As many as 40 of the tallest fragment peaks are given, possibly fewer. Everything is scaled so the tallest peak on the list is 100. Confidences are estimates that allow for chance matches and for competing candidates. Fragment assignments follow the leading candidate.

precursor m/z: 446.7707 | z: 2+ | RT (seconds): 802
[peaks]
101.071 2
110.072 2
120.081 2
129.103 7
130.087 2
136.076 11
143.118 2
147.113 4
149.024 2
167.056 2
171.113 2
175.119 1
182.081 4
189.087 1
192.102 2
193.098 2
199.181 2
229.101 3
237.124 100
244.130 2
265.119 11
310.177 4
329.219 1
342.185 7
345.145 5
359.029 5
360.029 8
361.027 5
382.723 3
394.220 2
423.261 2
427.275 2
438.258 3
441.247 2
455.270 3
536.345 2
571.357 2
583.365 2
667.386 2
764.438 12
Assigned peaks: 147.113 y1 | 310.177 y2 | 423.261 y3 | 536.345 y4 | 667.386 y5 | 764.438 y6 | 382.723 y6^2 | 583.365 b5 | 129.103 y1-18 | 130.087 y1-17 | 438.258 parent-17^2 | 136.076 imm(Y)
Likeliest peptide: KPMIIYK
Conf.: almost certain, 99%
Mods: none; Chemical formula: C43H73N9O9S; Monoisotopic mass: 891.5252 Da; Mass error: +1.8 ppm; Cleavages seen: 6 of 6; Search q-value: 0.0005; Observed mass: 891.527 Da; Specificity: one end was not made by the enzyme

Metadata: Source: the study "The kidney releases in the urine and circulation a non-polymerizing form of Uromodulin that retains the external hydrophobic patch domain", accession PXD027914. Organism of origin: Homo sapiens. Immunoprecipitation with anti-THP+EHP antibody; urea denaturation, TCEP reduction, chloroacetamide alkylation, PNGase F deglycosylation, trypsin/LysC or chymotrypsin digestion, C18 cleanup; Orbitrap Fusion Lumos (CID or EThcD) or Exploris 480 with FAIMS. The proteins were cleaved with trypsin. Fragmented using HCD.